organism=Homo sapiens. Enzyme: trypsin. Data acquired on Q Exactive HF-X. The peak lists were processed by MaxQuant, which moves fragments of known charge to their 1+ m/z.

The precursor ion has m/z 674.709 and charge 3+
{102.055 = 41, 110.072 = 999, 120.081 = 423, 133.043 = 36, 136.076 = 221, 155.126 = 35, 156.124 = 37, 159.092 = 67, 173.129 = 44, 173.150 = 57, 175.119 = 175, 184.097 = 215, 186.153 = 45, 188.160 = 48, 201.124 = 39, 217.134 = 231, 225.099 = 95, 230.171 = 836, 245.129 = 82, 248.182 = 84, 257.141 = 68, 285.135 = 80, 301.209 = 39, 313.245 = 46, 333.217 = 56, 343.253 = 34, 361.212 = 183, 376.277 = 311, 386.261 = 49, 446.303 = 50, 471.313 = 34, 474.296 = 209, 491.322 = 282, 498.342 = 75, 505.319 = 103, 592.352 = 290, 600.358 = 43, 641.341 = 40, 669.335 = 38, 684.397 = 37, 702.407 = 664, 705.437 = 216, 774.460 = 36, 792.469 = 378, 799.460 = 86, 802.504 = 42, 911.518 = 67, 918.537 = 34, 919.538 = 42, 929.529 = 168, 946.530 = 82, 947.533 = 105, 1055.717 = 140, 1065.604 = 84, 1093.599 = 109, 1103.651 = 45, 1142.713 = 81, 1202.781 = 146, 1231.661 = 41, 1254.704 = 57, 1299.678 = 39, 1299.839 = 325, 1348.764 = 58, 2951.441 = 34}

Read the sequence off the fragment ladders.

The precursor, m/z 674.709 with charge state 3+, has neutral mass 2021.105 Da.

Starting from water plus a proton (19.018), the y series reads from the C-terminus:
y1 376.277: +357.259 = K(+229.16)
y2 505.319: +129.042 = E
y3 592.352: +87.033 = S
y4 705.437: +113.085 = L/I
y5 792.469: +87.032 = S
y6 929.529: +137.060 = H
Beyond the last y ion, up to the whole peptide (MH+): 1092.58 = a gap, not read here

b series | from N-terminus | start H+ (1.007):
b1 361.212: +360.205 = M with the terminal +229.16
b2 474.296: +113.084 = L/I
b(n) 702.407: +228.111 = perhaps D + L/I, or E + V, or M + P (order unknown)
b(n) 799.460: +97.053 = P
b(n) 946.530: +147.070 = F
b(n) 1093.599: +147.069 = F

Combined: (tmt)-ML[228.111]PFFHSLSEK(tmt). These steps give only the mass of each gap. Mass does not tell L from I, so L stands for either.

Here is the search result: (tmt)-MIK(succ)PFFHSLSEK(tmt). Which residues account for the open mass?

The gap of 228.111 is K(succ), calculated 228.111.
Its calculated mass is 2021.106 Da, and the precursor gives 2021.105.

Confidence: 90%
Fragment matches:
m/z 110.072: Imm-H
m/z 230.171: whole tag
m/z 702.407: b3
m/z 120.081: Imm-F
m/z 792.469: y5
m/z 376.277: y1
m/z 592.352: y3
m/z 217.134: internal PF-CO
m/z 705.437: y4
m/z 474.296: b2
m/z 361.212: b1
m/z 929.529: y6
m/z 1093.599: b6
m/z 505.319: y2
m/z 225.099: internal HS
m/z 799.460: b4
m/z 1065.604: a6
m/z 946.530: b5
m/z 245.129: internal PF
m/z 285.135: internal FH
m/z 257.141: internal FH-CO
m/z 911.518: y6-H2O
m/z 333.217: a1
m/z 446.303: a2
m/z 173.129: internal SL-CO
m/z 102.055: Imm-E
m/z 1299.678: b8-H2O
m/z 201.124: internal SL
m/z 684.397: b3-H2O
m/z 774.460: y5-H2O
m/z 918.537: a5